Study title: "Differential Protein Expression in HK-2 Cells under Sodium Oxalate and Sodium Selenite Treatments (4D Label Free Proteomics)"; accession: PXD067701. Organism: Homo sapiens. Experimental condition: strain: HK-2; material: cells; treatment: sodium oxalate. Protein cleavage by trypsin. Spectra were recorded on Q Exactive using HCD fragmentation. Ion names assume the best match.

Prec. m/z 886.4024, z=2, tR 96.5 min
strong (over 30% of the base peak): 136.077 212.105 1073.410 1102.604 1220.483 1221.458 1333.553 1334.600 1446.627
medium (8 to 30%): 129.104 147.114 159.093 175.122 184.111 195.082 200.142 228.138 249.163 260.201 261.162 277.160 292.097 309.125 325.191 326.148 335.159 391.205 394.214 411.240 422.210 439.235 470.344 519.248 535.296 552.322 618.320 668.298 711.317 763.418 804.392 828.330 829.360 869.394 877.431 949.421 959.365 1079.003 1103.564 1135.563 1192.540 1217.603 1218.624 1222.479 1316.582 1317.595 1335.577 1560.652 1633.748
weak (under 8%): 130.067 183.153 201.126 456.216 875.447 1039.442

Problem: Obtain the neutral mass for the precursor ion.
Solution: From (m/z − 1.00728) × 2 we get 1770.790 Da.

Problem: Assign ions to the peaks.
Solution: 175.122: y1, 184.111: a2, 195.082: b2-NH3, 200.142: int. NL-CO, 212.105: b2, 228.138: int. NL, 261.162: int. LF, 309.125: b3-NH3, 325.191: int. PNL, 326.148: b3, 335.159: y2, 411.240: a4, 422.210: b4-NH3, 439.235: b4, 535.296: b5-NH3, 552.322: b5, 668.298: y5, 828.330: y6, 829.360: y13^2+, 959.365: y7, 1073.410: y8, 1220.483: y9, 1333.553: y10, 1446.627: y11

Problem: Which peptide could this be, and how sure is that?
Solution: NPNLLFNMC(cam)GFEC(cam)R (prob. 99%)

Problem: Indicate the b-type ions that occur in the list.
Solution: b2, b3, b4 and b5.